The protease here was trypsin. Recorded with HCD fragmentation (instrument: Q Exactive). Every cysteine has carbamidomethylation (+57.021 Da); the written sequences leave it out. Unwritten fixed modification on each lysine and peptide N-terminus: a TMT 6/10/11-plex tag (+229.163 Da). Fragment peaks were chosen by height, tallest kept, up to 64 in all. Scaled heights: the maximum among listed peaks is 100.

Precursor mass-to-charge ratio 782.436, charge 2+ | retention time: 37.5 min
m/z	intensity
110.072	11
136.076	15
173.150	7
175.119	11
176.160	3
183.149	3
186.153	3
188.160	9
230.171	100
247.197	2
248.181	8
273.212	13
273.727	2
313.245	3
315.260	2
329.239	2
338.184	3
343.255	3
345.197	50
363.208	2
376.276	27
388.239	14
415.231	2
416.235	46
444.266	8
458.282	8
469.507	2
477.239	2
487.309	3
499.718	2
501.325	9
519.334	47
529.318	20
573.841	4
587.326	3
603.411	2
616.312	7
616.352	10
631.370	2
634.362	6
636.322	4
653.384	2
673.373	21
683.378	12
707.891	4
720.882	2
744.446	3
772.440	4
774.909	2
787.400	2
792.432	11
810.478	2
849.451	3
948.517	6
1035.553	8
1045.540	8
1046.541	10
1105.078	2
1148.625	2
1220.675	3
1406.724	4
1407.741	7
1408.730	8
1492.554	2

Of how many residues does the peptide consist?
11 residues long.

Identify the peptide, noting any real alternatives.
DAISGVGTDE(me)K
Est. probability: 0.90

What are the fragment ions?
ion	m/z
y1	376.276
y2	519.334
y3	634.362
y5	792.432
y7	948.517
y8	1035.553
b1	345.197
b2	416.235
b3	529.318
b4	616.352
b5	673.373
b6	772.440
b9	1045.540
a2	388.239
a3	501.325
a6	744.446
whole tag	230.171
b9 13C	1046.541

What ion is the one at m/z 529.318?
The peak at m/z 529.318 comes from b3, that is, the first 3 residues (DAI), charge 1+.

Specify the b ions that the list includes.
b1, b2, b3, b4, b5, b6 and b9.

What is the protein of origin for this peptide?
Annexin A6 (Anxa6, P14824), residues 103 to 113; it is shared, with other genes numbering 1.

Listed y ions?
y1, y2, y3, y5, y7 and y8.